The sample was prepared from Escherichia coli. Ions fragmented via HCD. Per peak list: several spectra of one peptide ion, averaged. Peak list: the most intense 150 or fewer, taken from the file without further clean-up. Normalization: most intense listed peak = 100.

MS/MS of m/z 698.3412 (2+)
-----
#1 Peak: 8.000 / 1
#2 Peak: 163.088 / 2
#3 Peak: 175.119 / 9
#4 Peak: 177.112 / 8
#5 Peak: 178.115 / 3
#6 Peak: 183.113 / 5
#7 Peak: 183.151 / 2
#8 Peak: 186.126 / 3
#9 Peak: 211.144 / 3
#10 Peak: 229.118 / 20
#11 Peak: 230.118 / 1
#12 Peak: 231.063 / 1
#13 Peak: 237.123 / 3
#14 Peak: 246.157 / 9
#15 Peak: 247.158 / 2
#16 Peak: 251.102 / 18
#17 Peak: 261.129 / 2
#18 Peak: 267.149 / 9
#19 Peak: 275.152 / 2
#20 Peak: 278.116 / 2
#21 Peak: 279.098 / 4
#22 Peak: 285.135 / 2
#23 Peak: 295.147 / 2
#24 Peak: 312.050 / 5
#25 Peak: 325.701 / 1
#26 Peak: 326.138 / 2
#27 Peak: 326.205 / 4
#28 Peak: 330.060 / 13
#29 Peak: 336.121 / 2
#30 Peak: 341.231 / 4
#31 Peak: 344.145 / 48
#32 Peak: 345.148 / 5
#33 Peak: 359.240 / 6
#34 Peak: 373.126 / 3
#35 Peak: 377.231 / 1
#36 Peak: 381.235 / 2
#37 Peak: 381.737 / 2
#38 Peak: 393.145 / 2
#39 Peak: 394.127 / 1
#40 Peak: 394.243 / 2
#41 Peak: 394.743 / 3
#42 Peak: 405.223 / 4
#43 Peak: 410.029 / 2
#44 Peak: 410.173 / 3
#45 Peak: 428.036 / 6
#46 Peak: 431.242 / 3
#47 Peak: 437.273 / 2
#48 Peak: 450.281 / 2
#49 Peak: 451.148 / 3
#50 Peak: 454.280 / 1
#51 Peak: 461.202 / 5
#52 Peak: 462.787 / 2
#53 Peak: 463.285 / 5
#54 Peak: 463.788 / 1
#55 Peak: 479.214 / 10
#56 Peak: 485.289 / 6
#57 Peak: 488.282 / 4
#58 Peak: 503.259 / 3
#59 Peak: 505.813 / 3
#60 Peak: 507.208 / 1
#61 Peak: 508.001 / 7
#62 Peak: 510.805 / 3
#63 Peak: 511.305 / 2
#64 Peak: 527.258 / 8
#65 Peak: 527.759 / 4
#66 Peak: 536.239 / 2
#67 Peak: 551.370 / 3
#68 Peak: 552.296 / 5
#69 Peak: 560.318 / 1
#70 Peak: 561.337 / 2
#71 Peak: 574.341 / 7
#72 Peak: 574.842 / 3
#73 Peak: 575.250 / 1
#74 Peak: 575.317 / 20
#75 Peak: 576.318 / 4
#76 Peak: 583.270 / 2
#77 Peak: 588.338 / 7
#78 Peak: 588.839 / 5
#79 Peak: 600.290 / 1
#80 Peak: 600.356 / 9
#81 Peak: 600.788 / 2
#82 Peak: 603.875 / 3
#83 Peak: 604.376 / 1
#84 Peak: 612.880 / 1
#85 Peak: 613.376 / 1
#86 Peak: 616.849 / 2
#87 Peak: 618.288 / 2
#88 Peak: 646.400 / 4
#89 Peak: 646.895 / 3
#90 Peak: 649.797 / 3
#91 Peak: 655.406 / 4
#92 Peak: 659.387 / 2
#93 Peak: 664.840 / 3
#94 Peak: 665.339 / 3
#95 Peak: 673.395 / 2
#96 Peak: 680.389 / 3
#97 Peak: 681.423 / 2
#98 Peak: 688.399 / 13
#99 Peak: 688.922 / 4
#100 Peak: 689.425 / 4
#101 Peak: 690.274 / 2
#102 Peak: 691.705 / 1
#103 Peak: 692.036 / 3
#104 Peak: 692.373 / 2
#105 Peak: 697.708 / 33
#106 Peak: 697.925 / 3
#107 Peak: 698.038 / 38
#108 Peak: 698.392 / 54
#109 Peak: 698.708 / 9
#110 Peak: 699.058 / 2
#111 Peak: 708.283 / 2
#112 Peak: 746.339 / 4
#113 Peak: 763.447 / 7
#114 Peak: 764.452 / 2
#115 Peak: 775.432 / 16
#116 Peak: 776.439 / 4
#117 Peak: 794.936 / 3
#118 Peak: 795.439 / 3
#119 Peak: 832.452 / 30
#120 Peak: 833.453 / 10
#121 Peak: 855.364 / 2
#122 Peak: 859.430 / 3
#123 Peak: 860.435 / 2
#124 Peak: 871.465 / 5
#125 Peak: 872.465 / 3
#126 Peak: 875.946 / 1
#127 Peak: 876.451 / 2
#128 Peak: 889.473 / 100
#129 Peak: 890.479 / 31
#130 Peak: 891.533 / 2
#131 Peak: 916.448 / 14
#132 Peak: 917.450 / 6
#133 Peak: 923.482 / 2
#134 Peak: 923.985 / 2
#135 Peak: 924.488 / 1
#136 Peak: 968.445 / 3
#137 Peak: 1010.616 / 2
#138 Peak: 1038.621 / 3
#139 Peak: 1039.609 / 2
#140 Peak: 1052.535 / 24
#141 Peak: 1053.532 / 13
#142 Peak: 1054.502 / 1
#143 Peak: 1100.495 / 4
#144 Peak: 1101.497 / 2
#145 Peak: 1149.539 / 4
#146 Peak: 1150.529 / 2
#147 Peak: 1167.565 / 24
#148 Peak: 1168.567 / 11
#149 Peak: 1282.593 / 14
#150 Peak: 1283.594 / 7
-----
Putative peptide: LDDYGGSLSELAR
Confidence: firm, 99%
Modified residues: none | Formula: C59H94N16O23 | Monoisotopic mass: 1394.6678 Da | Intensity explained: 51% | Bonds covered: 12 of 12 | Protein: Hydrogenase 1 maturation protease (hyaD, P19930) | Residues: 127-139 | Taxon: Escherichia coli
Fragment matches:
y1	175.119
b2	229.118
b2 13C	230.118
int DD	231.063
y2	246.157
y2 13C	247.158
int DY-CO	251.102
int YGG	278.116
int DY	279.098
b3-H2O	326.138
int DYG	336.121
y3-H2O	341.231
b3	344.145
b3 13C	345.148
y3	359.240
int DYGG	393.145
int DDY	394.127
int DDYG	451.148
a4	479.214
y4	488.282
b4	507.208
y5	575.317
y5 13C	576.318
y6	688.399
b7-H2O	690.274
b7	708.283
y7	775.432
y7 13C	776.439
y8	832.452
y8 13C	833.453
y9-H2O	871.465
y9-H2O 13C	872.465
y9	889.473
y9 13C	890.479
y10	1052.535
y10 13C	1053.532
y11	1167.565
y11 13C	1168.567
y12	1282.593
y12 13C	1283.594